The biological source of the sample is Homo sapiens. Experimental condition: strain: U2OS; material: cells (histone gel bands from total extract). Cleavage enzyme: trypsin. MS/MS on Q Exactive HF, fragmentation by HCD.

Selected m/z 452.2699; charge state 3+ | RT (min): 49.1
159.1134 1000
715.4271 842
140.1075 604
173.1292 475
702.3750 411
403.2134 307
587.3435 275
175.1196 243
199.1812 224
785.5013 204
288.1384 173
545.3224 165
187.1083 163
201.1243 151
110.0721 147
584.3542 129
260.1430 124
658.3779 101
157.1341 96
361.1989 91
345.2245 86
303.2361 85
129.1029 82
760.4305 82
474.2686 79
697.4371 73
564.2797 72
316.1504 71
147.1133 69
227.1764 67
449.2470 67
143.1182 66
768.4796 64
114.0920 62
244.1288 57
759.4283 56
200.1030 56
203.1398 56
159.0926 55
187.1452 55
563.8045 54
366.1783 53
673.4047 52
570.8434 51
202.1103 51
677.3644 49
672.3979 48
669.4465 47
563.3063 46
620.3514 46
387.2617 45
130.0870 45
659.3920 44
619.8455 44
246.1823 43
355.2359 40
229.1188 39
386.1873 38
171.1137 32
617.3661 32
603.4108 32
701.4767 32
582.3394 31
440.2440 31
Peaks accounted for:
* 175.1196 = y1+
* 403.2134 = y3+
* 202.1103 = y3++
* 587.3435 = y4+
* 658.3779 = y5+
* 570.8434 = y9++
* 584.3542 = b5+
* 697.4371 = b6+
* 768.4796 = b7+
* 386.1873 = y3-NH3+
* 582.3394 = b10-NH3++
* 187.1452 = a2+
* 669.4465 = a6+
Rank 1: TIRVNLAK(prop)PMR
Confidence in the match: 90%
Modifications: propionylation on K8 | Monoisotopic mass: 1353.7915 Da | Mass error: -2.7 ppm | Intensity explained: 18% | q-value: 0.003 | Protein: Peptidyl-prolyl cis-trans isomerase E (PPIE, Q9UNP9) | Protein positions: 76-86 | Neutral mass: 1353.788 Da | Order taken from the database: T1-I2, R3-N5, P9-M10